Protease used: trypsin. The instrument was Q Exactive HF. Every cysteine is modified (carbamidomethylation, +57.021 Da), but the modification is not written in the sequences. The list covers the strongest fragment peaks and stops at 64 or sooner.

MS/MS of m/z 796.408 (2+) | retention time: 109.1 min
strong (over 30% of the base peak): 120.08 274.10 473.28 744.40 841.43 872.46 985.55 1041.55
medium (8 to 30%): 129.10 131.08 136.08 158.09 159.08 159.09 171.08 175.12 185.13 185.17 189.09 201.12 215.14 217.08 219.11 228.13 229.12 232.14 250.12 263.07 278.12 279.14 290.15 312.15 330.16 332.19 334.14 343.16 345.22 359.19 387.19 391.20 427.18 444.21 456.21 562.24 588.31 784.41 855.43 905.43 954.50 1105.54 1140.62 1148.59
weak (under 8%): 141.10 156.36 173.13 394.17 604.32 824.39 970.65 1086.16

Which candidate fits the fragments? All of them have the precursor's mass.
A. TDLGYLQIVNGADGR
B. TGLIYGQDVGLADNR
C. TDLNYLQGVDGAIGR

Candidate C.

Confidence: confident, 99%
Fragment matches: 136.08 imm. Y | 158.09 y1-17 | 175.12 y1 | 189.09 a2 | 217.08 b2 | 232.14 y2 | 312.15 b3-18 | 330.16 b3 | 343.16 internal DLN | 345.22 y3 | 427.18 b4-17 | 444.21 b4 | 473.28 y5 | 588.31 y6 | 744.40 y8 | 855.43 y9-17 | 872.46 y9 | 905.43 b8 | 985.55 y10 | 1148.59 y11
Another precursor seems to contribute: SADLVSIGPM[Oxidation]LQGMR (2+), giving 159.08 b2 | 274.10 b3 | 387.19 b4 | 604.32 y5 | 1105.54 y10